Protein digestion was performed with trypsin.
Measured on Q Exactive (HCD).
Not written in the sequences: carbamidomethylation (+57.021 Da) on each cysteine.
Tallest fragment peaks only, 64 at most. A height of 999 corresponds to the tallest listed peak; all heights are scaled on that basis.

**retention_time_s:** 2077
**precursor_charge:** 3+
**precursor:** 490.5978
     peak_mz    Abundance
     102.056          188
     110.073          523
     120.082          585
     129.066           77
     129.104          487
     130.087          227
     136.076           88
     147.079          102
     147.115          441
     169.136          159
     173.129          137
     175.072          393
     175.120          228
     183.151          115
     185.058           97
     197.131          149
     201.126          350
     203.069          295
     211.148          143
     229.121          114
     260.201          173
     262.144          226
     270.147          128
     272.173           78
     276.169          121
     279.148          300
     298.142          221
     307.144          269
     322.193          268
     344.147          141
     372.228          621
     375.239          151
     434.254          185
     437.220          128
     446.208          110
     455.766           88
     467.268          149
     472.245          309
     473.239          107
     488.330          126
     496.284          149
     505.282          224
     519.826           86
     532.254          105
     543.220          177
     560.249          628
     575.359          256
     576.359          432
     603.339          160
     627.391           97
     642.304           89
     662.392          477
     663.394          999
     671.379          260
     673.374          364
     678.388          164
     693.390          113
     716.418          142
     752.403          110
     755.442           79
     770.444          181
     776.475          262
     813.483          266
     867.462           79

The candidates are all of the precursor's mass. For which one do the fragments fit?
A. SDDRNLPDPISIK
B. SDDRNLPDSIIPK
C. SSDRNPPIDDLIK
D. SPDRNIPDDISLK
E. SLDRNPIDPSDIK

C

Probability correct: 99%
Annotation: [(129.10, "y1-H2O"), (130.09, "y1-NH3"), (147.08, "a2"), (147.12, "y1"), (175.07, "b2"), (260.20, "y2"), (446.21, "b4"), (455.77, "y8(2+)"), (532.25, "a5"), (543.22, "b5-NH3"), (560.25, "b5"), (603.34, "y5"), (716.42, "y6"), (813.48, "y7")]